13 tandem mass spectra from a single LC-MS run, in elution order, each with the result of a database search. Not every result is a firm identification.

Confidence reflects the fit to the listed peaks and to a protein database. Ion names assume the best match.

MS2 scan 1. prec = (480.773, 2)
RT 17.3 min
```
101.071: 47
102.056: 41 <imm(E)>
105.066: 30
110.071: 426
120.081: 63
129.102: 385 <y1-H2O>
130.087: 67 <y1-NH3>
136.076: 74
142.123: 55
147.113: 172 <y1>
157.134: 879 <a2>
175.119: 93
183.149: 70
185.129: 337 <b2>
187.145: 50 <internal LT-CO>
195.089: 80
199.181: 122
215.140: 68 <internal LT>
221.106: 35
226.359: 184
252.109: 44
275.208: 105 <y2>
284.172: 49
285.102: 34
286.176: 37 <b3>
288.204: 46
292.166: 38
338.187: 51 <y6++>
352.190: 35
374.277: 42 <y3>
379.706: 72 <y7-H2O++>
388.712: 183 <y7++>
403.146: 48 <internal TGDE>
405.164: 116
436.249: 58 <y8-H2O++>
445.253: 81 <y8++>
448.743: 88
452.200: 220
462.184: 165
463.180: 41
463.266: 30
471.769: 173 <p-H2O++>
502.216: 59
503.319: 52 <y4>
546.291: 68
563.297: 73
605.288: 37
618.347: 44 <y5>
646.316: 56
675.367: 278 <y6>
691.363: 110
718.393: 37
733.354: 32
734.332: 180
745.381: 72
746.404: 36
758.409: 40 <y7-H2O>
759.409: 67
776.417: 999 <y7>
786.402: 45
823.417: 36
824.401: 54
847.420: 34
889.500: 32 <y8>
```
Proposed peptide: ALTGDEVKK - 0.99
Calculated monoisotopic mass: 959.5288 Da
Backbone bonds with an ion: 8 of 8
Specificity: one end was not made by the enzyme

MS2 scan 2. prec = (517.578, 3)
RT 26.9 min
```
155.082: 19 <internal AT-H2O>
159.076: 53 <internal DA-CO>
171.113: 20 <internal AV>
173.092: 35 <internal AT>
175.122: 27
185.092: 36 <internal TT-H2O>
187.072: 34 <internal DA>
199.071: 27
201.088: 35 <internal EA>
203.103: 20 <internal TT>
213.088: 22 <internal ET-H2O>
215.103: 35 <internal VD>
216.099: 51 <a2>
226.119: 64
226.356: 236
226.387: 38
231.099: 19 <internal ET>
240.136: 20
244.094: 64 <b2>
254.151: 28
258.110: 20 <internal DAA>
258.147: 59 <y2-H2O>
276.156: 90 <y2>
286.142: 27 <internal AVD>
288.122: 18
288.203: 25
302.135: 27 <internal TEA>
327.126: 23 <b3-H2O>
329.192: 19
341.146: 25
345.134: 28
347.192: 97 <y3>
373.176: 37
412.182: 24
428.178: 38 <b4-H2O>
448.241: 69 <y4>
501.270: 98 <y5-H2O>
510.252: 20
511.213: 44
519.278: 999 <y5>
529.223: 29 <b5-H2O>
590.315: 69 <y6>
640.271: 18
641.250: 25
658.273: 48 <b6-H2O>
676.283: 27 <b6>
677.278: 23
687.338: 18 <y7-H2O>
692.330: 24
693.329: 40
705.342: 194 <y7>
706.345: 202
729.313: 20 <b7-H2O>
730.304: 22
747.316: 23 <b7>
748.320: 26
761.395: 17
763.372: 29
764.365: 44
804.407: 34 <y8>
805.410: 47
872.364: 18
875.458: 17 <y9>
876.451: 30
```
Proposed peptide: (cam)-GETTTEAVDAATAEK - 0.60; or GE(cam)TTTEAVDAATAEK - 0.15
Too few site-determining ions to place the modification firmly.

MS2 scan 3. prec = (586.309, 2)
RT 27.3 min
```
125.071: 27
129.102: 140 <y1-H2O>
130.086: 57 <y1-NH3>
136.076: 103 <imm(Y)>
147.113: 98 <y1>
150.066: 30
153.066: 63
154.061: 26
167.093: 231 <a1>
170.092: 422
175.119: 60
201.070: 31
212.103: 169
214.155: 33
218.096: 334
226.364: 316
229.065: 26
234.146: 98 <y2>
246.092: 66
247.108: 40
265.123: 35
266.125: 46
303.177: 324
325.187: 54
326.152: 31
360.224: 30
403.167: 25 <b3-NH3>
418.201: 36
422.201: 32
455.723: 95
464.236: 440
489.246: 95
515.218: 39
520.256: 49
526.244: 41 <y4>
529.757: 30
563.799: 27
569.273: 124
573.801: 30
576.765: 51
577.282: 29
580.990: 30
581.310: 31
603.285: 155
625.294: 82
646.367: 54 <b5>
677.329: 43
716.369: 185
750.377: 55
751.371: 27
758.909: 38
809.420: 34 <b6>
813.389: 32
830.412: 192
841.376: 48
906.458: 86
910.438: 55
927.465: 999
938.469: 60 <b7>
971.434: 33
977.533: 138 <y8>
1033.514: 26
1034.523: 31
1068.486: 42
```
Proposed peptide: (cam)-HPQLLYESK - 0.35

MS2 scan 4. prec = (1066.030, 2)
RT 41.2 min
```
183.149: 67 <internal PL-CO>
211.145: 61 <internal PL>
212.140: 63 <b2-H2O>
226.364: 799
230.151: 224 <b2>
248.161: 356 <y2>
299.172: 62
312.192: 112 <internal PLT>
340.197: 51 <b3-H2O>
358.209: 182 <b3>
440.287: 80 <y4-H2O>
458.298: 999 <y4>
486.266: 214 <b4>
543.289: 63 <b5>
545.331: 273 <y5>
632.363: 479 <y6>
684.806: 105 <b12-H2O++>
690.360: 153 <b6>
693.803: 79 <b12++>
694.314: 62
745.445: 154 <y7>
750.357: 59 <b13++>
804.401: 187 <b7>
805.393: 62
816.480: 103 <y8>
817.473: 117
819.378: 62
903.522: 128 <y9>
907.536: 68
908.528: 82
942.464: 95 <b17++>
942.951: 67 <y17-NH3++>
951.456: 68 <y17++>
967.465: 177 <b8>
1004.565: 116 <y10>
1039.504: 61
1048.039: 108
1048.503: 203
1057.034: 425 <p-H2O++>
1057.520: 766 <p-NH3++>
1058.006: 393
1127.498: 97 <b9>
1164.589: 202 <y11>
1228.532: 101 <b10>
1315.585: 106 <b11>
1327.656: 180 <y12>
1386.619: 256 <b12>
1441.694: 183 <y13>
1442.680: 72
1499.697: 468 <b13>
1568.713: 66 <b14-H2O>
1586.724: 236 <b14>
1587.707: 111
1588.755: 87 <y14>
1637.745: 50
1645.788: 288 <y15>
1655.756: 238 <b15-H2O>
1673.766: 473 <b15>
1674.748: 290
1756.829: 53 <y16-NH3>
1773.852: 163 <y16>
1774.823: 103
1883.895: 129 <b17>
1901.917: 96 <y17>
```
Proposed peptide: SK(me)QQGFNYC(cam)TSAISSPLTK - 0.90
Calculated monoisotopic mass: 2130.0416 Da
Backbone bonds with an ion: 15 of 18

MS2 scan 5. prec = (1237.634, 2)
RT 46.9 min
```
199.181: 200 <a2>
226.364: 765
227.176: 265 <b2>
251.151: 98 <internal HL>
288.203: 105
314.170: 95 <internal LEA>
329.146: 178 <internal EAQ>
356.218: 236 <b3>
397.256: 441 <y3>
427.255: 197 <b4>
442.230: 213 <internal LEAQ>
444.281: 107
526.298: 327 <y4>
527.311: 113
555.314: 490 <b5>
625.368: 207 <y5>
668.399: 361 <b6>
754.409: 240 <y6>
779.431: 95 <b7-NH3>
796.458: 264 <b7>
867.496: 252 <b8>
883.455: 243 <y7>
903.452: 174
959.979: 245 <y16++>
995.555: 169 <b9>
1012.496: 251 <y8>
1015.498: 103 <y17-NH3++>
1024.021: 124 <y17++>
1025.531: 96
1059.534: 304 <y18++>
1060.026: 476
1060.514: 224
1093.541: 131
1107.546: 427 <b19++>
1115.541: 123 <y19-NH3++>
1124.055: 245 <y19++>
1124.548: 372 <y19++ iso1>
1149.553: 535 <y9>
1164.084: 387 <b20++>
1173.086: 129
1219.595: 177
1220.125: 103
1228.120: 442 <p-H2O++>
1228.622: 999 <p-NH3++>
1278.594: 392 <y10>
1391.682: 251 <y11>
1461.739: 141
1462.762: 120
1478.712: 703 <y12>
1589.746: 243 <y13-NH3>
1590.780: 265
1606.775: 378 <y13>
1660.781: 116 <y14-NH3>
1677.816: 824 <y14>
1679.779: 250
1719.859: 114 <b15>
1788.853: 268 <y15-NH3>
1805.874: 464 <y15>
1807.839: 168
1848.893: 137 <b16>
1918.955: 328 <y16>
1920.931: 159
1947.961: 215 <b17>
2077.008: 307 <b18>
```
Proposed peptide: LLEAQLQAQSLEHEEEVEHLK as its M+1 isotope - 0.99
Calculated monoisotopic mass: 2472.2496 Da
Backbone bonds with an ion: 19 of 20

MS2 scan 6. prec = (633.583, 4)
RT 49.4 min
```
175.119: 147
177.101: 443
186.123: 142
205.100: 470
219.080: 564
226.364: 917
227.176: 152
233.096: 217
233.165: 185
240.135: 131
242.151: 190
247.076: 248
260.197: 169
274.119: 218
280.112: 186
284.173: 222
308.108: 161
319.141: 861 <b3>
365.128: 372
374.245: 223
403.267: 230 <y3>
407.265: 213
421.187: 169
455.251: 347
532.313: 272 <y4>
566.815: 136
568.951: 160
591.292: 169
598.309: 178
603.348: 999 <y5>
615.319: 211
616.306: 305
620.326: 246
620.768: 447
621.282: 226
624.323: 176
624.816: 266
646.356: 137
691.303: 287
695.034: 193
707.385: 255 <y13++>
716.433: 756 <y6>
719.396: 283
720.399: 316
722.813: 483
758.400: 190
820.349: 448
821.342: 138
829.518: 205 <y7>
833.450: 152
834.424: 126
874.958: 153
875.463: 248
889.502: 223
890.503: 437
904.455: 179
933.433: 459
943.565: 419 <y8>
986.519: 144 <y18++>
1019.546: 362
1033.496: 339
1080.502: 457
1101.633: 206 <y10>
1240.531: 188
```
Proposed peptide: NGFIQSLKDDPSQSANLLAEAK(cam)K - 0.35

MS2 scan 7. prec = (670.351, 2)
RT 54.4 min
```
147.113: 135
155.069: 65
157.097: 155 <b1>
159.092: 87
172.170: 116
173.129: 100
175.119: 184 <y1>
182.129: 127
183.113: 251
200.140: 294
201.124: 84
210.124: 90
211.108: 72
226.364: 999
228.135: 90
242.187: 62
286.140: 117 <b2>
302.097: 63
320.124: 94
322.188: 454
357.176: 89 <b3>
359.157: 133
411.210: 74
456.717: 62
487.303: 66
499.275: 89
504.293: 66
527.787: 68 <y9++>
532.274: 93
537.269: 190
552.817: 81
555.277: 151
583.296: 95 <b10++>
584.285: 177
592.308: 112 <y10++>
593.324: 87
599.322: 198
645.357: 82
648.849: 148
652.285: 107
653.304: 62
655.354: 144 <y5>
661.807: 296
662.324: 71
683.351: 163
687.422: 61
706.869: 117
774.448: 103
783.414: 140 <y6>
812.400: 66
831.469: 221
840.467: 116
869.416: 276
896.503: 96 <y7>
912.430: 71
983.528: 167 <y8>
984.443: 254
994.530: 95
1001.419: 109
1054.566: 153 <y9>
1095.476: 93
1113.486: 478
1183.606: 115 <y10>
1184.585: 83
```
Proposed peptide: (carb)-IEASLQHEITR - 0.85
Calculated monoisotopic mass: 1338.6892 Da
Backbone bonds with an ion: 7 of 10

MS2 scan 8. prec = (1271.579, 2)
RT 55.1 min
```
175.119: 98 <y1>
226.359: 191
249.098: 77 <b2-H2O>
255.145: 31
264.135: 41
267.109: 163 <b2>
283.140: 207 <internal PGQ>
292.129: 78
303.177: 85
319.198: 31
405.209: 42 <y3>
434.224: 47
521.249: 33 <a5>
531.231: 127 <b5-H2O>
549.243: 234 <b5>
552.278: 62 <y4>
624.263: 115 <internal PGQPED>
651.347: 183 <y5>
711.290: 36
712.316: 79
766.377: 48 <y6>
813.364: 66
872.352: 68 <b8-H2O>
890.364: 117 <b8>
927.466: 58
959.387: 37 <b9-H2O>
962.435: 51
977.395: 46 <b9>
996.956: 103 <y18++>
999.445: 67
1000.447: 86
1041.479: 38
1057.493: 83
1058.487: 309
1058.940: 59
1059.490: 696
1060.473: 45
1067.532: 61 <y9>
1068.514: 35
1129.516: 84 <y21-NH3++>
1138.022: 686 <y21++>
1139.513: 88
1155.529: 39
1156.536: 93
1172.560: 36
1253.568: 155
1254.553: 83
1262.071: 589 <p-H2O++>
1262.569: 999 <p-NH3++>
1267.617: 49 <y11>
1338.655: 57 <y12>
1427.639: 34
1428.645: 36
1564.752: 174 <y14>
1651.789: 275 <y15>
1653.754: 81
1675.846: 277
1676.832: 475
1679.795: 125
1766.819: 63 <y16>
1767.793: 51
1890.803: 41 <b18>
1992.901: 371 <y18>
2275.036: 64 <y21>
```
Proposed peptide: EHPGQPEDSPEAEASTLDVFTER as its M+1 isotope - 0.99
Calculated monoisotopic mass: 2540.1303 Da
Backbone bonds with an ion: 13 of 22

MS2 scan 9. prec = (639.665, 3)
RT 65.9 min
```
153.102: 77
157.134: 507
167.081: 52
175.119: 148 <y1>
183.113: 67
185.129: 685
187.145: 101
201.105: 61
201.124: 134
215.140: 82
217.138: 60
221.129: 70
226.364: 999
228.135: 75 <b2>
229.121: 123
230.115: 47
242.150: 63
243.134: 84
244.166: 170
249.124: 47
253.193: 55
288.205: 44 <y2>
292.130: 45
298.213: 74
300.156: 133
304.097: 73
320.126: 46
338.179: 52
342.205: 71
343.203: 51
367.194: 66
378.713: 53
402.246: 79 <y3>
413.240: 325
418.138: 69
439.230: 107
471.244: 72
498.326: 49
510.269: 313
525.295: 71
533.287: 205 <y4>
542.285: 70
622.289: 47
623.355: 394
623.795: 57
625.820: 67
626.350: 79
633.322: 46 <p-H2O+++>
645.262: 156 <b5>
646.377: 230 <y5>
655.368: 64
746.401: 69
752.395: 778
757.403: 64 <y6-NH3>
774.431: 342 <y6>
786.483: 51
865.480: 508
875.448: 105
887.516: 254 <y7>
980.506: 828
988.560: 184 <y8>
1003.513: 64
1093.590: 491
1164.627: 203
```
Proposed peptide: LNC(cam)EQPSVTLQLMNIR as its M+1 isotope - 0.99
Calculated monoisotopic mass: 1914.9656 Da
Backbone bonds with an ion: 10 of 15

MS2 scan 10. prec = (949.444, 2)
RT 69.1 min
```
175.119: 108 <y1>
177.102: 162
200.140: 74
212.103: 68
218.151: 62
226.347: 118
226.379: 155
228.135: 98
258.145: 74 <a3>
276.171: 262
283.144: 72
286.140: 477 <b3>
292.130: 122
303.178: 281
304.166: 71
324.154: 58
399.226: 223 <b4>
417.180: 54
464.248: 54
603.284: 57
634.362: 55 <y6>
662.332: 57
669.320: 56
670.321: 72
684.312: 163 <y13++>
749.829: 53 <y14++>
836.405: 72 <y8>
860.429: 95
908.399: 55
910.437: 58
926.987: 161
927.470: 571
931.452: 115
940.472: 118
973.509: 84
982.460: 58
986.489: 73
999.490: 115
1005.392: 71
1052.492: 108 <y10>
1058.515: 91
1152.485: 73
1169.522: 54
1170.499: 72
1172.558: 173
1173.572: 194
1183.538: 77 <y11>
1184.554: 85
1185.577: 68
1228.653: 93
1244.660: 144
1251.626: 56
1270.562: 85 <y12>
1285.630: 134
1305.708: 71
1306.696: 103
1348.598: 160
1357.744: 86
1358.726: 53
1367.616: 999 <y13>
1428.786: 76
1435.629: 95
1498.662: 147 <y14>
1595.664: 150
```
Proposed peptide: DGLLMPSMSESDLTTSGR as its M+1 isotope - 0.99
Calculated monoisotopic mass: 1895.8605 Da
Backbone bonds with an ion: 9 of 17

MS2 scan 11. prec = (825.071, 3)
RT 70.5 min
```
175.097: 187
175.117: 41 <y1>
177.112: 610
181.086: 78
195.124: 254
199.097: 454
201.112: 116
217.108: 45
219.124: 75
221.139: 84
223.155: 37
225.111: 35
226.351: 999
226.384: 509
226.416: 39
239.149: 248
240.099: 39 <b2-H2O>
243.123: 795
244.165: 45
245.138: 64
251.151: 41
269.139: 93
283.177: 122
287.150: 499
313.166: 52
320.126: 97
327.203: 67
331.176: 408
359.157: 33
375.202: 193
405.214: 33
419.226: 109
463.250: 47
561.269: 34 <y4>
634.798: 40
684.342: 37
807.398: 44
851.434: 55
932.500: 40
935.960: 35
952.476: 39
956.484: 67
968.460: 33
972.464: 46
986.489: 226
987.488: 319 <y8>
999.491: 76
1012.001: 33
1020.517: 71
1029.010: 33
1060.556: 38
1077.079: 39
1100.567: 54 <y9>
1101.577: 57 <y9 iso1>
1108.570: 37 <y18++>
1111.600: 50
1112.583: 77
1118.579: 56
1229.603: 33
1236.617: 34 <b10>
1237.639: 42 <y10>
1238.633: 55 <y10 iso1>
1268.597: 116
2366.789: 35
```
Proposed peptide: EQQNAFYEILHLPN(deam)LTEEQR - 0.35

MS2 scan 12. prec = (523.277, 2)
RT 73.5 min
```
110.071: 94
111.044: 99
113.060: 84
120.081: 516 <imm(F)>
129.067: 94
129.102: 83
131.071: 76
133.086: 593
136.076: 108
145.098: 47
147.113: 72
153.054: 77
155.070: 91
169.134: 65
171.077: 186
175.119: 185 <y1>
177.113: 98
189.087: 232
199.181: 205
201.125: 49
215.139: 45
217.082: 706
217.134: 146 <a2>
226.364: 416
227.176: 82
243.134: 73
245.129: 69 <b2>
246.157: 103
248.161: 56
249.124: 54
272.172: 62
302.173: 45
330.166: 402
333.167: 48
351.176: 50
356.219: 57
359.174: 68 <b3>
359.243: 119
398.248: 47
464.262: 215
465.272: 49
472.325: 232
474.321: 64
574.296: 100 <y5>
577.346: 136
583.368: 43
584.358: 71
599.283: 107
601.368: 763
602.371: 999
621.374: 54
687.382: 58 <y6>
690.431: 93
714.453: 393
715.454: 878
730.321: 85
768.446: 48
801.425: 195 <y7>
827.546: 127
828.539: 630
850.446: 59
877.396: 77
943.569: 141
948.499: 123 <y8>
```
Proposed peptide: PFNLAEAQR - 0.75

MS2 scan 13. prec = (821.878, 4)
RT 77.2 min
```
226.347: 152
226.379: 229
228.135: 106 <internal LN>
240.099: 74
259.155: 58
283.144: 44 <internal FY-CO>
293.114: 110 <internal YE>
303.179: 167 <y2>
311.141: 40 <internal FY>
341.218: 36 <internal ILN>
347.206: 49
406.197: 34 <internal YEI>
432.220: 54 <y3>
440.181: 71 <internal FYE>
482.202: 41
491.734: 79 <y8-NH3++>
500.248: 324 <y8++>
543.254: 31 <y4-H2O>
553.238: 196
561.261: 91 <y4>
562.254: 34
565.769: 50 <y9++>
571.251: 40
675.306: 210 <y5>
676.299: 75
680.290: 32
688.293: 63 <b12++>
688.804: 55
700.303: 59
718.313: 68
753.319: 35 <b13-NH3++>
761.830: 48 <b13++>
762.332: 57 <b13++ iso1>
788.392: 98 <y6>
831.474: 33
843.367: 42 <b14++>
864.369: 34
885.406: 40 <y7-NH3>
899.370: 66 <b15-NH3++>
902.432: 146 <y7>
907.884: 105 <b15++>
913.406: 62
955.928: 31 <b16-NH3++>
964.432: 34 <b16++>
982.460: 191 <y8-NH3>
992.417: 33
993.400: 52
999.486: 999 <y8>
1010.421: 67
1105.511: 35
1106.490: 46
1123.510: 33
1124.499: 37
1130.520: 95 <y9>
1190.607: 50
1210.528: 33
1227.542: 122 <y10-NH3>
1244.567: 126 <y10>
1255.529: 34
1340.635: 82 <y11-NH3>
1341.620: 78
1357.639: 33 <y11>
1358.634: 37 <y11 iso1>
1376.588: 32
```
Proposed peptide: ADNN(deam)FNKEQQNAFYEILNMPNLNEEQR - 0.25; or ADN(deam)NFNKEQQNAFYEILNMPNLNEEQR - 0.25; or ADNNFN(deam)KEQQNAFYEILNMPNLNEEQR - 0.20; or ADNNFNKEQQN(deam)AFYEILNMPNLNEEQR - 0.20
Too few site-determining ions to place the modification firmly.

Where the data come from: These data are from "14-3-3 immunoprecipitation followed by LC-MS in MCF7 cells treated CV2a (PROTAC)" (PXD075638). The sample is from Homo sapiens. Sample details: strain: MCF7; material: cells; extract: pan-14-3-3 immunoprecipitation. The digest was prepared with trypsin. The peptide ions were fragmented by HCD; the mass spectrometer was Orbitrap Exploris 480.